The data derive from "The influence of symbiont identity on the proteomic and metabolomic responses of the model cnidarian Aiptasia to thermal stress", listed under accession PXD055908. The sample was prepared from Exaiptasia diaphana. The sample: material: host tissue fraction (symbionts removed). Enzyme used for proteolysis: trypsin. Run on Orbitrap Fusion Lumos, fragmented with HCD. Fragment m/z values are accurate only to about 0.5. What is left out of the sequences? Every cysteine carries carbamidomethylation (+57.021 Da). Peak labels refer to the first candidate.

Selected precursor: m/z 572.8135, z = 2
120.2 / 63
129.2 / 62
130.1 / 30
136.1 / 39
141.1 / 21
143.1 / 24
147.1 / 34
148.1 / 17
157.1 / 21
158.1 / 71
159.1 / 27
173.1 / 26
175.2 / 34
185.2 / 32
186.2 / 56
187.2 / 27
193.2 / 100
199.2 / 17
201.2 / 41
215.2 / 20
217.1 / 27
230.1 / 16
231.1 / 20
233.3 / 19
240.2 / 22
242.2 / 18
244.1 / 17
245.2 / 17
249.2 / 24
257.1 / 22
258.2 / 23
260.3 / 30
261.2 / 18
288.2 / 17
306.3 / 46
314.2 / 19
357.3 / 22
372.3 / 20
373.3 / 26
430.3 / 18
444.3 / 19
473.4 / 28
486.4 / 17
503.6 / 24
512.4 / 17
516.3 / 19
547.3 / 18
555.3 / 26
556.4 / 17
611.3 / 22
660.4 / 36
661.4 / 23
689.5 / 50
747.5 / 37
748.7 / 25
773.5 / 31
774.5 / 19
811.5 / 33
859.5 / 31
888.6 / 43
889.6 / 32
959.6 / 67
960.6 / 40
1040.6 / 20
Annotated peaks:
mz,ion
147.1,y1+ +K
260.3,y2+ +L
373.3,y3+ +L
444.3,y4+ +A
660.4,y6+ +SE
773.5,y7+ +L
888.6,y8+ +D
959.6,y9+ +A
186.2,b2+ +NA
257.1,b3+ +A
372.3,b4+ +D
129.2,y1-H2O+
242.2,y2-H2O+
240.2,b3-NH3+
555.3,b6-NH3+
158.1,a2+
774.5,y7+ iso1
960.6,y9+ iso1
Candidate peptides: {"NAADLSEALLK": "near certain, 99%"}
PTMs: none; Calculated mass: 1143.6136 Da; Precursor mass error: -1.0 ppm; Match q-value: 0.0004; Protein's organism: Exaiptasia diaphana; Observed mass: 1143.612 Da; Residues whose order the peaks leave open: N1-A2, S6-E7